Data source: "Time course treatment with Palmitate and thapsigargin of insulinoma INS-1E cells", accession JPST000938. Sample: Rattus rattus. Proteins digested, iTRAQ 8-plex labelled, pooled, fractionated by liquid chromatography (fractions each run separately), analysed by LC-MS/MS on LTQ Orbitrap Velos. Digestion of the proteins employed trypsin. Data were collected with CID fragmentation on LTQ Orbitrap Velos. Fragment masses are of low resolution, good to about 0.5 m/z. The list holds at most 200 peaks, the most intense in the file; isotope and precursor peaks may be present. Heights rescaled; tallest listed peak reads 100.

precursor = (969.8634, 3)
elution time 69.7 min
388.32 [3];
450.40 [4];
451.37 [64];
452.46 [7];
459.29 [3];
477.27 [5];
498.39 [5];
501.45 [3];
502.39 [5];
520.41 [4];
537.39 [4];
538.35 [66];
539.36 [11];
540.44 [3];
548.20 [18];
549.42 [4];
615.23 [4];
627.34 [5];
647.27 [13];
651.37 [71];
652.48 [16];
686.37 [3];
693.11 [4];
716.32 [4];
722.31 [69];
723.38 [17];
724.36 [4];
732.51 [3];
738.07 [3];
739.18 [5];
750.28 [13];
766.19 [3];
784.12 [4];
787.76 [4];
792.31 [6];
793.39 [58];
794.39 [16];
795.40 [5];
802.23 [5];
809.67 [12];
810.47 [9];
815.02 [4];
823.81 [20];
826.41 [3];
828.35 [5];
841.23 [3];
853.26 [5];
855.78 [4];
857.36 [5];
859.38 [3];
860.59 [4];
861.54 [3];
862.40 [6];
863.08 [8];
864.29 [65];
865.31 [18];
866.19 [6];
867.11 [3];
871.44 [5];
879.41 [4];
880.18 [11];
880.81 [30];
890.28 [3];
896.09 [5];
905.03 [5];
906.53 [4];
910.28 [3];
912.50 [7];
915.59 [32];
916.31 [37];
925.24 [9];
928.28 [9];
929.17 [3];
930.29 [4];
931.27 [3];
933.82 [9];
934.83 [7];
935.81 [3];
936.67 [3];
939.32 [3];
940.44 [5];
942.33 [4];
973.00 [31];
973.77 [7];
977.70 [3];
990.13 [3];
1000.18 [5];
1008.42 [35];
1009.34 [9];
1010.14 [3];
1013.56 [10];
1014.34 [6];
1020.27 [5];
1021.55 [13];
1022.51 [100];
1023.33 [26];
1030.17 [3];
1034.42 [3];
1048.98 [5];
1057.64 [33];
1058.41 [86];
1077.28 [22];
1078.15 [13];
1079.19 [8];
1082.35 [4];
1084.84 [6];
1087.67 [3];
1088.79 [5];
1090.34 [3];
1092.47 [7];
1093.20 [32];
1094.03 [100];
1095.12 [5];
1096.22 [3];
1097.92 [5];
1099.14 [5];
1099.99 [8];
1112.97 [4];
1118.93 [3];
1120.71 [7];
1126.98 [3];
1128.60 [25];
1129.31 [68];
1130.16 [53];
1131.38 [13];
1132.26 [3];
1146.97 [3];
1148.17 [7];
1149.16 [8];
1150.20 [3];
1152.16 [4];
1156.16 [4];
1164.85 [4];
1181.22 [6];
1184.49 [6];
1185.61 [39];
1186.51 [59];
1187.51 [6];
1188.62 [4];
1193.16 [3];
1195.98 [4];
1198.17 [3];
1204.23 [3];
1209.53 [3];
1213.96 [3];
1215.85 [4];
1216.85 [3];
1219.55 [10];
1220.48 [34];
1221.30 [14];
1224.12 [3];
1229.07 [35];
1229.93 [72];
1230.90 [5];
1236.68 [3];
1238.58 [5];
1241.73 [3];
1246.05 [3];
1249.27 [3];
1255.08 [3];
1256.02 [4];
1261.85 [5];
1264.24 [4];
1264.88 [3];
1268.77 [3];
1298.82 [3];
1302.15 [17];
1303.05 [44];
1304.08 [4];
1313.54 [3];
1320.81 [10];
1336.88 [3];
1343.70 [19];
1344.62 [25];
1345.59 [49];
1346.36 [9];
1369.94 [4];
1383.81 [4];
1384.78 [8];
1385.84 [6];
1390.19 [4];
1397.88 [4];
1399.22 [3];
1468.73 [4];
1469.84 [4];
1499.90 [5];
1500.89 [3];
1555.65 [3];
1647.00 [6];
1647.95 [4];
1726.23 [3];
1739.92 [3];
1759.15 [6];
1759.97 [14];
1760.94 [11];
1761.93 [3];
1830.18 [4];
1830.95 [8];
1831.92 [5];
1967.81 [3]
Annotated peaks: y1 +K(+304.21) at 451.37; y2 +S at 538.35; y3 +I at 651.37; y4 +A at 722.31; y5 +A at 793.39; y6 +A at 864.29; y11 at 1261.85; b5 at 548.20; b6 +V at 647.27; b10 at 1384.78; b11(2+) +D at 750.28; b12(2+) +F at 823.81; b13 +L at 1759.97; b13(2+) at 880.81; b14 +A at 1830.95; b14(2+) at 916.31; b16(2+) +GG at 973.00; b17(2+) +V at 1022.51; b18(2+) +A at 1058.41; b19(2+) +A at 1094.03; b20(2+) +A at 1129.31; b21(2+) +I at 1185.61; b22(2+) +S at 1229.07; b17-H2O(2+) at 1013.56; y1+i at 452.46; y2+i at 539.36; y3+i at 652.48; y4+i at 723.38; y5+i at 794.39; y6+i at 865.31; b10+i at 1385.84; b13+i at 1760.94; b14+i at 1831.92
Possible identities: {"(+42.01)-M(+15.99)TDAAVSFAK(+304.21)DFLAGGVAAAISK(+304.21)": "98%"}
Calculated mass: 2906.5673 Da | Precursor error: +0.4 ppm | Share of listed intensity explained: 47% | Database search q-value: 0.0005 | Neutral mass: 2906.568 Da | Residues the ladder does not order: M1-A5, S7-K10